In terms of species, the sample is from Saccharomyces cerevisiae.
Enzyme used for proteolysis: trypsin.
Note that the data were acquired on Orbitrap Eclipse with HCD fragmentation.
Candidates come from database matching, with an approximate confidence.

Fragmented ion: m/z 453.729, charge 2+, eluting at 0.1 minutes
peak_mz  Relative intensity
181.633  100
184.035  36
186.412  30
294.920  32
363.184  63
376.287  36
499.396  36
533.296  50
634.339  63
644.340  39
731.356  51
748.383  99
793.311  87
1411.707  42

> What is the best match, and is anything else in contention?
SANTGLTDK
Confidence: 99%

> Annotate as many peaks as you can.
  363.184 y_3
  533.296 y_5
  634.339 y_6
  748.383 y_7
  731.356 y_7-NH3

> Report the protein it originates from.
Meiotic sister-chromatid recombination protein 3 (MSC3, Q05812), residues 450 to 458.

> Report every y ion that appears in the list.
y3, y5, y6 and y7.